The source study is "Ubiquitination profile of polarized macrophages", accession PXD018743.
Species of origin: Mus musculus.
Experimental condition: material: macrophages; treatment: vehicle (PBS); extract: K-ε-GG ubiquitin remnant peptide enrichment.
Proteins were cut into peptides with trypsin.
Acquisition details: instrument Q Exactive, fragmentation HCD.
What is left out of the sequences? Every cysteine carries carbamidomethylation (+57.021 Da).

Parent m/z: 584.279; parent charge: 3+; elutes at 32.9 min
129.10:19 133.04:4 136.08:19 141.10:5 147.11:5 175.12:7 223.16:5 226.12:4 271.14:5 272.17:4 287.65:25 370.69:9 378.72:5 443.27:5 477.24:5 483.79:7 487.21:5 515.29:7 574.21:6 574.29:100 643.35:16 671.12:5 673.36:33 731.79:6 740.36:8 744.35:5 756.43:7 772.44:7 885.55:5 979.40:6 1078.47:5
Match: K[+114.0429]SIDCCTVVPQSSR
Estimated probability: 90%
Theoretical neutral mass: 1749.8138 Da | Share of listed intensity explained: 58% | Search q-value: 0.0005 | Observed mass: 1749.815 Da
Peak annotations: 175.12 y_1+ +R; 477.24 y_4+ +QSS; 574.29 y_5+ +P; 287.65 y_5++; 673.36 y_6+ +V; 772.44 y_7+ +V; 443.27 b_3+ +K[+114.0429]SI; 979.40 b_7+; 1078.47 b_8+ +V; 271.14 b_4-NH3++; 226.12 int(PQ); 133.04 imm. C(cam)